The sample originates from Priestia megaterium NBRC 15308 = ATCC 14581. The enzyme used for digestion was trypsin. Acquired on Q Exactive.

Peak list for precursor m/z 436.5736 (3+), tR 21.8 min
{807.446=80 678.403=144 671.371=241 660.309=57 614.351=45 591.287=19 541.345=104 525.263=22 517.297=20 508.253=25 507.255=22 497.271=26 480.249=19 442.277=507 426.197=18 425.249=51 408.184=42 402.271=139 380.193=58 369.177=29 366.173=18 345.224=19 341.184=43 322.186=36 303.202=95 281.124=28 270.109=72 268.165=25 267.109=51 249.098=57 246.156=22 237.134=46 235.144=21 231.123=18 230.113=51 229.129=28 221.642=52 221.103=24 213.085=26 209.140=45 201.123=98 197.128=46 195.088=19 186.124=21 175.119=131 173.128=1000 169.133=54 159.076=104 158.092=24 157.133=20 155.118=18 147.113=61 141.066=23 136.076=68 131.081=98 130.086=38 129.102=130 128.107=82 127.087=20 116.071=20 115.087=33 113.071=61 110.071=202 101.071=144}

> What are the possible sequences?
ASTGAIEHVPVAR (very strong, 99%)

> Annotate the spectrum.
175.119 [y1] | 246.156 [y2] | 345.224 [y3] | 442.277 [y4] | 221.642 [y4^2+] | 541.345 [y5] | 678.403 [y6] | 807.446 [y7] | 159.076 [b2] | 158.092 [y1-NH3] | 229.129 [y2-NH3] | 425.249 [y4-NH3] | 141.066 [b2-H2O] | 131.081 [a2] | 230.113 [internal-TGA] | 268.165 [internal-PVA] | 380.193 [internal-IEH] | 110.071 [imm. H]
Likely also present: TVGPDVGVK (2+, m/z 436.25): 147.113 [y1] | 201.123 [b2] | 303.202 [y3] | 402.271 [y4] | 517.297 [y5] | 614.351 [y6] | 671.371 [y7]